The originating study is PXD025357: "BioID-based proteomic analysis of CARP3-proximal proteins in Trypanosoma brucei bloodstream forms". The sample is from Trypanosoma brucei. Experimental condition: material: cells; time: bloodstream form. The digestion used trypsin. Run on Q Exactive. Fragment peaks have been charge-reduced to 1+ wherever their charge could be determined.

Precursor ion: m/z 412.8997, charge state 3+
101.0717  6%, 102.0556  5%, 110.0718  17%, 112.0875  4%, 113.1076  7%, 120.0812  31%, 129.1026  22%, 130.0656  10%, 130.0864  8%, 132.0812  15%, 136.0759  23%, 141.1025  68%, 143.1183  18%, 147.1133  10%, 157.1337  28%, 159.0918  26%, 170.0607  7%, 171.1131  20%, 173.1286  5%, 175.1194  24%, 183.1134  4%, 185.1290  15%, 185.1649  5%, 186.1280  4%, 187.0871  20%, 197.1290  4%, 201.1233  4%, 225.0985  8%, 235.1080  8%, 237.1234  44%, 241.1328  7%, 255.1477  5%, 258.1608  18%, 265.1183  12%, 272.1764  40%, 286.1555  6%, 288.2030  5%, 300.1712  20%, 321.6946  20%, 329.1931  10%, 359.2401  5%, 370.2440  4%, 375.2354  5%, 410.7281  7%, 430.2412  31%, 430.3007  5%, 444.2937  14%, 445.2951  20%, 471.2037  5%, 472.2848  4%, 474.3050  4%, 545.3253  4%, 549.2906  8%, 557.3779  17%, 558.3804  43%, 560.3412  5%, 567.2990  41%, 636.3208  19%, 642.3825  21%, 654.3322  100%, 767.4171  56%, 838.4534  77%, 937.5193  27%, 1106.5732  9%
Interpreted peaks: 175.1194 = y1 +R | 329.1931 = y3 +GP | 430.2412 = y4 +T | 567.2990 = y5 +H | 654.3322 = y6 +S | 767.4171 = y7 +I | 838.4534 = y8 +A | 937.5193 = y9 +V | 300.1712 = b2 +LW | 255.1477 = y2-NH3 | 549.2906 = y5-H2O | 636.3208 = y6-H2O | 410.7281 = y8-H2O++ | 1106.5732 = y10-NH3 | 143.1183 = internal VA-CO | 157.1337 = internal AI-CO | 171.1131 = internal VA | 173.1286 = internal IS-CO | 183.1134 = internal IS-H2O | 185.1290 = internal AI | 201.1233 = internal IS | 225.0985 = internal SH | 258.1608 = internal WV-CO | 286.1555 = internal WV | 110.0718 = immonium H | 112.0875 = immonium R-NH3 | 159.0918 = immonium W
Plausible peptides:
  LWVAISHTGPR: firm, 99%
Modified residues: none
Monoisotopic mass: 1235.6775 Da
Error: -0.2 ppm
Explained intensity: 53%
Backbone bonds with an ion: 8 of 10
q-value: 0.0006
Protein: Pretranslocation protein, alpha subunit, putative (Tb11.02.4100, Q385E6)
Position in protein: 379-389
Protein's organism: Trypanosoma brucei
Stretches of unproven order: L1-W2, G9-P10